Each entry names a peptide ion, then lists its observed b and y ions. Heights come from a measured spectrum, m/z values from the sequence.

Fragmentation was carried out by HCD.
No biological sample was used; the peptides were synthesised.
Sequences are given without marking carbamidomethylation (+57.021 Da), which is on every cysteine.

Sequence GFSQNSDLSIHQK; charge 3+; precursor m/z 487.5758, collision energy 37
147.113	128	y1
205.097	359	b2
206.619	51	y3++
275.171	307	y2
292.129	51	b3
306.677	51	y5++
363.219	77	y6++
412.230	999	y3
464.248	51	y8++
525.314	230	y4
612.346	692	y5
725.430	359	y6
840.457	205	y7
927.489	179	y8
1041.532	307	y9

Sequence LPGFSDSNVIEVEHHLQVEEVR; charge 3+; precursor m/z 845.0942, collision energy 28
175.119	208	y1
211.144	208	b2
268.166	187	b3
274.187	437	y2
403.230	104	y3
415.234	146	b4
505.275	229	y8++
532.273	83	y4
573.804	354	y9++
617.293	21	b6
631.341	146	y5
638.326	83	y10++
687.860	125	y11++
752.381	167	y12++
759.400	312	y6
808.923	395	y13++
831.400	125	b15++
858.457	187	y14++
872.484	520	y7
915.479	104	y15++
917.436	146	b9
951.971	42	b17++
958.995	437	y16++
1009.543	541	y8
1016.508	271	y17++
1030.520	42	b10
1060.024	832	y18++
1130.548	83	b20++
1133.559	291	y19++
1146.601	291	y9
1159.563	42	b11
1162.069	999	y20++
1210.596	187	y21++
1258.631	42	b12
1275.644	229	y10
1374.712	104	y11
1387.674	83	b13
1503.755	125	y12
1616.839	104	y13

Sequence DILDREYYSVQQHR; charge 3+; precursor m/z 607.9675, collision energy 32
156.593	20	y2++
175.119	290	y1
229.118	270	b2
284.651	50	y4++
312.178	160	y2
334.185	70	y5++
342.202	20	b3
377.701	90	y6++
440.236	330	y3
459.233	40	y7++
534.753	10	b8++
568.295	709	y4
578.269	20	b9++
605.286	10	y9++
613.330	30	b5
667.363	260	y5
683.337	170	y10++
740.850	270	y11++
742.373	200	b6
754.395	440	y6
797.392	999	y12++
853.934	10	y13++
905.436	300	b7
917.459	90	y7
1068.500	100	b8
1080.522	20	y8
1155.532	140	b9
1209.565	20	y9
1254.600	50	b10

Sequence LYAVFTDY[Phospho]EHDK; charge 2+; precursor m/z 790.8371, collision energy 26
147.113	80	y1
262.140	20	y2
277.155	430	b2
348.192	669	b3
399.199	20	y3
447.260	160	b4
528.241	20	y4
567.711	160	y8++
594.329	50	b5
617.245	130	y9++
652.763	290	y10++
734.295	110	y11++
771.271	90	y5
886.298	200	y6
987.346	529	y7
1134.414	999	y8
1233.482	250	y9
1304.520	300	y10
1434.561	20	b11

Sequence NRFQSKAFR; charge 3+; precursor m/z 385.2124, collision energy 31
175.119	30	y1
271.151	320	b2
304.679	50	y5++
322.187	230	y2
393.224	999	y3
418.220	300	b3
442.243	40	y7++
520.293	70	y8++
521.319	280	y4
546.278	180	b4
608.352	380	y5
633.310	90	b5

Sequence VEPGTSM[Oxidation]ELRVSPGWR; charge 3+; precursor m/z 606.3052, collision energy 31
175.119	64	y1
229.118	256	b2
258.140	13	y4++
429.241	13	y7++
485.783	141	y8++
515.273	77	y4
550.304	26	y9++
602.305	26	y5
623.822	38	y10++
667.338	141	y11++
701.373	51	y6
717.862	192	y12++
746.372	615	y13++
794.899	999	y14++
859.420	26	y15++

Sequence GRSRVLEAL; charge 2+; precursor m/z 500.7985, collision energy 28
132.102	440	y1
203.139	480	y2
214.130	120	b2
229.135	80	b4++
278.669	40	b5++
332.182	40	y3
335.211	120	b6++
399.733	999	b7++
435.251	519	b8++
457.263	40	b4
787.467	160	y7

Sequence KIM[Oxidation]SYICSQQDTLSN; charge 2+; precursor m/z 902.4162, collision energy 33
133.061	470	y1
220.093	999	y2
242.186	80	b2
333.177	160	y3
389.222	260	b3
434.225	40	y4
456.720	70	b7++
476.254	80	b4
500.236	50	b8++
549.251	30	y5
564.265	30	b9++
628.294	160	b10++
639.317	410	b5
677.310	60	y6
685.808	40	b11++
736.331	200	b12++
752.401	969	b6
912.432	450	b7
999.464	190	b8
1127.522	290	b9
1255.581	70	b10
1370.608	70	b11

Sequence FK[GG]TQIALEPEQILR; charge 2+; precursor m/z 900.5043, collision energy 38
175.119	320	y1
288.203	90	y2
390.214	190	b2
401.287	40	y3
491.261	130	b3
529.346	180	y4
619.320	30	b4
755.441	909	y6
884.484	260	y7
997.568	410	y8
1068.605	999	y9
1181.689	430	y10
1309.747	320	y11
1410.795	709	y12

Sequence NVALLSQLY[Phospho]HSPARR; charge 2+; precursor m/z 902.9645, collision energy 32
175.119	400	y1
214.119	559	b2
285.156	999	b3
398.240	639	b4
499.310	350	y4
511.324	180	b5
586.342	280	y5
598.356	80	b6
604.290	30	y9++
647.806	450	y10++
704.348	280	y11++
723.401	330	y6
726.414	110	b7
760.890	370	y12++
796.409	719	y13++
815.909	40	b14++
839.499	50	b8
845.943	260	y14++
966.431	440	y7
1079.515	310	y8
1082.528	100	b9
1207.573	220	y9
1219.587	110	b10
1294.605	599	y10
1306.619	110	b11
1407.689	280	y11
1520.773	110	y12
1591.810	80	y13
1630.810	110	b14